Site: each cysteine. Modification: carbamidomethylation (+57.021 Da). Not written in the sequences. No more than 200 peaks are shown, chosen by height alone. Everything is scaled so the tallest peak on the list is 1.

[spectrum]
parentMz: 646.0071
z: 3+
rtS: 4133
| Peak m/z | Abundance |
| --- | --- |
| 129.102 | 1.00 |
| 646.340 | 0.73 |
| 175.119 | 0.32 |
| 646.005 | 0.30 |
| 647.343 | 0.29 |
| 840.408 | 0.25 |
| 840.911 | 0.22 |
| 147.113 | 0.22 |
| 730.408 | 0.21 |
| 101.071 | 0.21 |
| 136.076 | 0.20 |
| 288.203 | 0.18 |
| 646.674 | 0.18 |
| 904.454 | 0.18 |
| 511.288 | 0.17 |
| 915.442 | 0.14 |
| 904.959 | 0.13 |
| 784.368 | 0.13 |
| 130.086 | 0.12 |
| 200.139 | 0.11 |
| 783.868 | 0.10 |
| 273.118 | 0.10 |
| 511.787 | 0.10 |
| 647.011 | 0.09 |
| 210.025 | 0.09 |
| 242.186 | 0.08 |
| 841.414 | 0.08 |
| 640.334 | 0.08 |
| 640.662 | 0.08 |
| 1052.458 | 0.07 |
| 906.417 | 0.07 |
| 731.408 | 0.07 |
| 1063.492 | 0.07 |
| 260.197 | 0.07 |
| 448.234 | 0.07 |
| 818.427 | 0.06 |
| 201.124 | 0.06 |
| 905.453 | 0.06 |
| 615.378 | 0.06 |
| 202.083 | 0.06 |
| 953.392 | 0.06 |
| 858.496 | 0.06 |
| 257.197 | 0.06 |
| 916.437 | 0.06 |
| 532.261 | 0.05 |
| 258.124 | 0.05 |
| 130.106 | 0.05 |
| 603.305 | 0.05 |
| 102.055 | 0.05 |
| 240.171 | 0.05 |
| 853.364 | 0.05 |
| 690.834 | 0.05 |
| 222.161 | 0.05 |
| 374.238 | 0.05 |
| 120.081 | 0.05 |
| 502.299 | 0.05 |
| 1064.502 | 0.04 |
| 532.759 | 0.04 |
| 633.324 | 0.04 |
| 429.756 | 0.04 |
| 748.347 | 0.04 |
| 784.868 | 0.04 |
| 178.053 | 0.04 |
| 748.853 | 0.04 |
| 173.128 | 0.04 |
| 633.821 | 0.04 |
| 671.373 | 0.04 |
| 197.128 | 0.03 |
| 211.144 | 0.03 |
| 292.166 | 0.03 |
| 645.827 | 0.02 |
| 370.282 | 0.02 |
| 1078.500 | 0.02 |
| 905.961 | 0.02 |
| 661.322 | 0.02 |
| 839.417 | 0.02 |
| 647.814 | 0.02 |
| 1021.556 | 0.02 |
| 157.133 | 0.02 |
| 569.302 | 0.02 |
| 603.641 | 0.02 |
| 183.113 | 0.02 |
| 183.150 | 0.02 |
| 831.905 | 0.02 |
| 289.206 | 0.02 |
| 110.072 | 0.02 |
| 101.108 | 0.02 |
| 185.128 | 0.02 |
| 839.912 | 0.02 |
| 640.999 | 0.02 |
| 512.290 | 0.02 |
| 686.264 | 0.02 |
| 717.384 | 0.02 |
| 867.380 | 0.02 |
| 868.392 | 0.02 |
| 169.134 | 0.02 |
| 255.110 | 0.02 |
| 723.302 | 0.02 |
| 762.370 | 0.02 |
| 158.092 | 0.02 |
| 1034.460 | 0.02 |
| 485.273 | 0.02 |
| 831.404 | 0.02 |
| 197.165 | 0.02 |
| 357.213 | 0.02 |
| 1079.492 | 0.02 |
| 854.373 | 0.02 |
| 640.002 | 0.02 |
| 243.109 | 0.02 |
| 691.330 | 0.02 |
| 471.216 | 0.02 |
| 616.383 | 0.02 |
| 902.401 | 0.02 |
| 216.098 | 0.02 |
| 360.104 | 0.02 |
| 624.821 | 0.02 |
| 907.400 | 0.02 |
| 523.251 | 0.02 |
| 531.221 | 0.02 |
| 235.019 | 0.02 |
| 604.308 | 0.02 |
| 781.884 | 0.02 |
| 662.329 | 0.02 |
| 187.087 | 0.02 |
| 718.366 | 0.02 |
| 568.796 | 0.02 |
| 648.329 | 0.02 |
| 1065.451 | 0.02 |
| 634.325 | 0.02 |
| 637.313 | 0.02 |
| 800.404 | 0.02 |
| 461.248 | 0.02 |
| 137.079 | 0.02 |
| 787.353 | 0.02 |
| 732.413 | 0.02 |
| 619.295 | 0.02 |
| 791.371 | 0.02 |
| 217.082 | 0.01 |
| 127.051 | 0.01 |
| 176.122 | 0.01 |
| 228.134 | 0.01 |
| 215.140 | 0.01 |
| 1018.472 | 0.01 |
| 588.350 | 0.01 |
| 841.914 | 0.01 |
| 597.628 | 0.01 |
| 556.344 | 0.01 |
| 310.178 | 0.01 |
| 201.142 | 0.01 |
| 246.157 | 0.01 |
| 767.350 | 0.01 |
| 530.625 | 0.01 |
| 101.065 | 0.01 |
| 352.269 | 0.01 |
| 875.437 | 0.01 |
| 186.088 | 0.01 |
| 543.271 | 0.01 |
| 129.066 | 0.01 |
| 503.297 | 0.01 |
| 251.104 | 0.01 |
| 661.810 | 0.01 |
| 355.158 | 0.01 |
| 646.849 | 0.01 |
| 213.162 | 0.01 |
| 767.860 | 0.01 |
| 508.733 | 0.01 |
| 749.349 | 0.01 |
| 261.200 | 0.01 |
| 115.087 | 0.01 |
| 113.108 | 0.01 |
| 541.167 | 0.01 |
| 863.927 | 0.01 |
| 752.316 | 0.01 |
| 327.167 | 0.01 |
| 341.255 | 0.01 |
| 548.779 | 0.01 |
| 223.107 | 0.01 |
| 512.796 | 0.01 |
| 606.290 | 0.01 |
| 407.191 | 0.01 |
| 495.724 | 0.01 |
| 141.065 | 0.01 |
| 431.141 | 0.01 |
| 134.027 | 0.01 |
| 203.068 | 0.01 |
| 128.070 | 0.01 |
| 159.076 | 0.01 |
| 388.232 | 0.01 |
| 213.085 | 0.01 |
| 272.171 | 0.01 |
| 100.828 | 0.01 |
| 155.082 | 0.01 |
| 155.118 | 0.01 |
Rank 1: KKLADDEDYKDIQNLK
Probability correct: 0.99
Chemical formula: C84H138N22O30
Mass error: +2.3 ppm
Organism: Homo sapiens
Observed mass: 1934.999 Da
Ion assignments: 129.10 is b2++, 646.01 is parent+++, 840.41 is y14++, 840.91 is y14++ iso1, 147.11 is y1, 730.41 is y6, 101.07 is imm Q, 136.08 is imm Y, 904.45 is y15++, 511.29 is y8++, 915.44 is b8, 904.96 is y15++ iso1, 784.37 is y13++ iso1, 130.09 is y1-NH3, 200.14 is int(NL-CO), 783.87 is y13++, 511.79 is y8++ iso1, 242.19 is y2-H2O, 841.41 is y14++ iso2, 640.33 is parent-NH3+++, 731.41 is y6 iso1, 260.20 is y2, 905.45 is y15++ iso2, 615.38 is y5, 858.50 is y7, 257.20 is b2, 916.44 is b8 iso1, 603.31 is y15+++, 102.06 is imm E, 240.17 is b2-NH3, 690.83 is y11++, 374.24 is y3, 502.30 is y4, 633.32 is y10++, 429.76 is y7++, 748.35 is y12++, 784.87 is y13++ iso2, 748.85 is y12++ iso1, 633.82 is y10++ iso1, 671.37 is b6, 292.17 is int(YK), 370.28 is b3, 1078.50 is b9, 905.96 is y15++ iso3, 661.32 is b11++, 1021.56 is y8, 157.13 is int(LA-CO), 603.64 is y15+++ iso1, 831.91 is y14-NH3++, 101.11 is a1, 185.13 is int(LA), 512.29 is y8++ iso2, 485.27 is y4-NH3, 831.40 is y14-H2O++, 357.21 is y3-NH3, 640.00 is parent-H2O+++, 243.11 is int(QN), 691.33 is y11++ iso1, 471.22 is int(DIQN), 616.38 is y5 iso1, 360.10 is int(DDE), 781.88 is b13++, 568.80 is y9++, 634.33 is y10++ iso2, 800.40 is b7, 137.08 is imm Y iso1, 732.41 is y6 iso2, 228.13 is int(NL), 841.91 is y14++ iso3, 556.34 is b5, 201.14 is int(NL-CO) iso1, 352.27 is b3-H2O, 749.35 is y12++ iso2, 261.20 is y2 iso1, 512.80 is y8++ iso3, 407.19 is int(DYK), 431.14 is int(ADDE)

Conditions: The sample originates from Homo sapiens. The sample: strain: primary erythroid progenitor (CFU-E) cells; material: whole cell lysate; clinical group: healthy donor; treatment: unstimulated, growth factor deprived; method: label-free LC-MS/MS, Q Exactive. The peptides come from proteins digested with trypsin. Note that fragmentation was by HCD.